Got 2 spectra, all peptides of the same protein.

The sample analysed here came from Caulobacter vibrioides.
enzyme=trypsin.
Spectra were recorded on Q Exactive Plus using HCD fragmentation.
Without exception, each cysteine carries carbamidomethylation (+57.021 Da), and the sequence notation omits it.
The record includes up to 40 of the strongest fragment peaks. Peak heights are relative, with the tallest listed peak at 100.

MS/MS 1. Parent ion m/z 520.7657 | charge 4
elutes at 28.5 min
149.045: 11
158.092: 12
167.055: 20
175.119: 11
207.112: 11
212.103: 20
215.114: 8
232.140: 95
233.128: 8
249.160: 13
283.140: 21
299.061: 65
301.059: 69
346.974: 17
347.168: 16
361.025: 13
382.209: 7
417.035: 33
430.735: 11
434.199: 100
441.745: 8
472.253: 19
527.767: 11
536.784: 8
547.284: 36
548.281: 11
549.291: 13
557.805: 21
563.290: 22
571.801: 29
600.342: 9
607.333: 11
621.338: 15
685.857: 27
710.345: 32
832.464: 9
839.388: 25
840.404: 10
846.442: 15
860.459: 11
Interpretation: RSVEKPYPNAVEYISDGR (prob. 99%)
Peak annotations: 158.09 y1-NH3 | 175.12 y1 | 212.10 PN internal | 215.11 y2-NH3 | 232.14 y2 | 283.14 PNA internal | 347.17 y3 | 382.21 PNAV internal | 430.74 b7^2+ | 434.20 y4 | 472.25 b4 | 527.77 b9-NH3^2+ | 547.28 y5 | 563.29 b10-NH3^2+ | 571.80 b10^2+ | 600.34 b5 | 621.34 b11^2+ | 685.86 b12^2+ | 710.35 y6 | 832.46 a7 | 839.39 y7 | 860.46 b7

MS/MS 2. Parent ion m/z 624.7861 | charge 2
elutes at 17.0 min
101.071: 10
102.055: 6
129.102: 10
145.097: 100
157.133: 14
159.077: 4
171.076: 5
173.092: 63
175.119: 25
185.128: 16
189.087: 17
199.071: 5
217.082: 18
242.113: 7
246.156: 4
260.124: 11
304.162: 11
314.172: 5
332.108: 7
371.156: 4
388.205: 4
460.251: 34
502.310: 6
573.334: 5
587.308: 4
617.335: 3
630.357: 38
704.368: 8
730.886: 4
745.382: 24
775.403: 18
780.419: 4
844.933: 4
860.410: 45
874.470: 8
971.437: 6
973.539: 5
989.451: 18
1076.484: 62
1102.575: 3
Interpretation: TASEDDGLGVER (prob. 99%)
Peak annotations: 102.06 imm. E | 145.10 a2 | 159.08 AS internal | 173.09 b2 | 175.12 y1 | 189.09 SE-CO internal | 199.07 SE-H2O internal | 217.08 SE internal | 242.11 b3-H2O | 260.12 b3 | 304.16 y2 | 332.11 SED internal | 371.16 b4-H2O | 460.25 y4 | 573.33 y5 | 630.36 y6 | 745.38 y7 | 860.41 y8 | 971.44 y9-H2O | 989.45 y9 | 1076.48 y10
Another precursor seems to contribute: LAEVTEKEVVASDAQKR (3+, m/z 625.01): 185.13 b2 | 314.17 b3 | 502.31 y4 | 617.34 y5 | 704.37 y6 | 775.40 y7 | 874.47 y8 | 973.54 y9

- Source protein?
  Acylamino-acid-releasing enzyme (CCNA_03355, A0A0H3CC42).

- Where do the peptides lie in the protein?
  TASEDDGLGVER (177-188), RSVEKPYPNAVEYISDGR (197-214).

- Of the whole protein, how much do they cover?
  Of 661 residues, they cover 30 (5%).